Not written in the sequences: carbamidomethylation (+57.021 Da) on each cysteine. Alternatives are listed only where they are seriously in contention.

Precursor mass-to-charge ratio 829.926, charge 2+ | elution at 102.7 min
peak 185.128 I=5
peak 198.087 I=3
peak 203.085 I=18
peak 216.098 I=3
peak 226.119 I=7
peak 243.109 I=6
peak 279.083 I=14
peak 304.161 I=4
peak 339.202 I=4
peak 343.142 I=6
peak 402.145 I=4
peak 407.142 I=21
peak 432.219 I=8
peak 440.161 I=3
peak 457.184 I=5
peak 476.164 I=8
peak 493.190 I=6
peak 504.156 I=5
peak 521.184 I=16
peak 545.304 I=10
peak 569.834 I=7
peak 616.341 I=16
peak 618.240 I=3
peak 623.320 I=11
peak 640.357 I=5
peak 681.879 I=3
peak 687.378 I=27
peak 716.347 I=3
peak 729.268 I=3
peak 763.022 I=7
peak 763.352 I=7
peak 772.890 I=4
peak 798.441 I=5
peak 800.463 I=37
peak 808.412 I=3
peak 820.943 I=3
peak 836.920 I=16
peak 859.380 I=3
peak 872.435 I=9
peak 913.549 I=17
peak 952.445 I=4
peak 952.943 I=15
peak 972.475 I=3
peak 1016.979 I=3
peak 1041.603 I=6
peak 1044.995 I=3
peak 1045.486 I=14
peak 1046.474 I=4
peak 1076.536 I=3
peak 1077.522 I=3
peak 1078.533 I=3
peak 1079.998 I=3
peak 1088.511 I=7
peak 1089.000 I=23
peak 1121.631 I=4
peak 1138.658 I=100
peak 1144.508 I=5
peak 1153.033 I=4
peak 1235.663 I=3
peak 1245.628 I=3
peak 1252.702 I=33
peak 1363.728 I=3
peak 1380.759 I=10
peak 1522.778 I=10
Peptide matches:
- M[+15.9949]MQNPQILAALQER - 0.50
- MM[+15.9949]QNPQILAALQER - 0.50
Too few site-determining ions to place the modification firmly.
From protein: Nucleosome assembly protein 1-like 1 (NAP1L1, P55209); Position in protein: 42-55; Taxon: Homo sapiens; Precursor neutral mass: 1657.837 Da
Assignments, assuming the first:
internal LA	185.128
internal PQ	226.119
internal QN	243.109
b(2)	279.083
y(2)	304.161
internal PQI	339.202
b(3)-CH4SO	343.142
b(3)	407.142
y(3)	432.219
b(4)-CH4SO	457.184
a(4)	493.190
b(4)-NH3	504.156
b(4)	521.184
y(4)	545.304
y(10)^2	569.834
y(5)	616.341
b(5)	618.240
y(12)-H2O^2	681.879
y(6)	687.378
b(6)-NH3	729.268
y(7)	800.463
b(7)	859.380
y(8)	913.549
y(9)	1041.603
y(10)-NH3	1121.631
y(10)	1138.658
y(11)-NH3	1235.663
y(11)	1252.702
y(12)-NH3	1363.728
y(12)	1380.759

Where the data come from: This one is from Homo sapiens. Sample conditions: run type: fraction series; material: cell lysate tryptic digest; method: 2D SCX-RP UHPLC-MS/MS, long gradients; fraction: SCX 50 mM salt step. Fragmentation method: HCD.